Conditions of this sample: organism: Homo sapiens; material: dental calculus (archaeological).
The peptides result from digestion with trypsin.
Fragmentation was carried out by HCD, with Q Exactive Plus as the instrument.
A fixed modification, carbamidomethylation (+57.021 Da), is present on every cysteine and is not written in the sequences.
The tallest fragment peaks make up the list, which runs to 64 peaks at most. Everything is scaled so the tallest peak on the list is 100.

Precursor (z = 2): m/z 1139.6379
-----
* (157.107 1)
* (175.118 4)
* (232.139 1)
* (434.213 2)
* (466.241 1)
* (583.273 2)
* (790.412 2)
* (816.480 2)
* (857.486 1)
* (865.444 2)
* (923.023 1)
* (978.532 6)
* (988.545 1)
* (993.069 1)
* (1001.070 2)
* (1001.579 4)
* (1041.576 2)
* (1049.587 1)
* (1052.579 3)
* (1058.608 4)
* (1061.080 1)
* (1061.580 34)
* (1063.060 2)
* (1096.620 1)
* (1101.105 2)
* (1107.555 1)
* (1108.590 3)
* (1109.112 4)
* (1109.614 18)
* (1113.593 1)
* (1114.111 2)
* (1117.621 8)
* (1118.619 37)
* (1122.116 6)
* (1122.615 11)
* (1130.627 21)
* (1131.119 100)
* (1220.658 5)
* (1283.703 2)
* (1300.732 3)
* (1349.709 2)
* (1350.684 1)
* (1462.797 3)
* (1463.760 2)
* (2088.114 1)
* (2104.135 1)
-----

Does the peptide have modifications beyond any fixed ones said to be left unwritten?
No, there is none to report.

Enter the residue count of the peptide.
20 residues in total.

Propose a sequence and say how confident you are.
YNRLLRIELELGTAAVYAGR
Reliability: secure

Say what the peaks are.
157.107 = y1-H2O | 175.118 = y1 | 232.139 = y2 | 434.213 = b3 | 466.241 = y4 | 790.412 = y8-H2O | 816.480 = b6 | 857.486 = b15 2+ | 865.444 = y9 | 923.023 = y17 2+ | 978.532 = y10 | 988.545 = b17 2+ | 1001.070 = y18 2+ | 1001.579 = y18 2+ iso1 | 1041.576 = b8-NH3 | 1049.587 = y19-NH3 2+ | 1052.579 = b19 2+ | 1058.608 = b8 | 1130.627 = precursor-H2O 2+ | 1131.119 = precursor-NH3 2+ | 1220.658 = y12 | 1283.703 = b10-NH3 | 1300.732 = b10 | 1349.709 = y13 | 1462.797 = y14 | 2104.135 = b19

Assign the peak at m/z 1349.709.
The identity of the m/z 1349.709 peak is y13: the last 13 residues (ELELGTAAVYAGR), charge 1+.

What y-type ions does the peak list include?
y1, y2, y4, y9, y10, y12, y13, y14, y17 and y18.

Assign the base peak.
Identity of m/z 1131.119: precursor-NH3 2+ - the whole peptide after loss of ammonia.

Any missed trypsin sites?
The number of missed sites is 2: after R3 and R6.